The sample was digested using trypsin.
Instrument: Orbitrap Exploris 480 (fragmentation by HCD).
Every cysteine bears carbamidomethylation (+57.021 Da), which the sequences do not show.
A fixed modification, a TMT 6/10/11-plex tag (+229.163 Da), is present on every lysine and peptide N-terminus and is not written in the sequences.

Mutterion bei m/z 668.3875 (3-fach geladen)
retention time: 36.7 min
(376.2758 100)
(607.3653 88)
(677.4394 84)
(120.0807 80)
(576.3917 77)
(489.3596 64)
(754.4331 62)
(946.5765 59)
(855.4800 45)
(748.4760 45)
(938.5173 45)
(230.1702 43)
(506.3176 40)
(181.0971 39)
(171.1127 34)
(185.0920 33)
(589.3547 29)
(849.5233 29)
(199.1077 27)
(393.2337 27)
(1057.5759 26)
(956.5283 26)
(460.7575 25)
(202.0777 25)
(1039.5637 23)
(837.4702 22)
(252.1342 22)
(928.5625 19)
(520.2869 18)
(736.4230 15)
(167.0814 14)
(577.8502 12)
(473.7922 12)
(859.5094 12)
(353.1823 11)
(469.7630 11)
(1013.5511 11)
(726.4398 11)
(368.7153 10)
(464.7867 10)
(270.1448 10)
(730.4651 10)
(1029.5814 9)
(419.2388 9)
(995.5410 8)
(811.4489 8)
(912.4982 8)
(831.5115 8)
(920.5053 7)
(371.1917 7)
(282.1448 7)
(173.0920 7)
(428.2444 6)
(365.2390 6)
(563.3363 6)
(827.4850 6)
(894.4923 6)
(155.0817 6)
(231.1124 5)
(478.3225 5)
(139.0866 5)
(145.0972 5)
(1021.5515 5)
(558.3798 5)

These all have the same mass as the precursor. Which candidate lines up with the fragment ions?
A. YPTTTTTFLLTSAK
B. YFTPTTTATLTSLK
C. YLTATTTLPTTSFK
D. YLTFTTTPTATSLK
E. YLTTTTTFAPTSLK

Answer: D (YLTFTTTPTATSLK).

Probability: 0.99
Assigned peaks: [(376.28, "y1"), (607.37, "b3"), (677.44, "y4"), (120.08, "immonium F"), (576.39, "y3"), (489.36, "y2"), (754.43, "b4"), (946.58, "y7"), (855.48, "b5"), (748.48, "y5"), (938.52, "b6-H2O"), (230.17, "tag ion"), (506.32, "b2"), (181.10, "TP-H2O internal"), (171.11, "TP-CO internal"), (589.35, "b3-H2O"), (849.52, "y6"), (199.11, "TP internal"), (393.23, "b1"), (1057.58, "b7"), (956.53, "b6"), (1039.56, "b7-H2O"), (837.47, "b5-H2O"), (252.13, "PTA-H2O internal"), (928.56, "y7-H2O"), (736.42, "b4-H2O"), (473.79, "y7++"), (726.44, "a4"), (464.79, "y7-H2O++"), (270.14, "PTA internal"), (730.47, "y5-H2O"), (1029.58, "a7"), (831.51, "y6-H2O"), (371.19, "TPTA internal"), (173.09, "TA internal"), (365.24, "a1"), (827.49, "a5"), (155.08, "TA-H2O internal"), (478.32, "a2"), (145.10, "TA-CO internal"), (558.38, "y3-H2O")]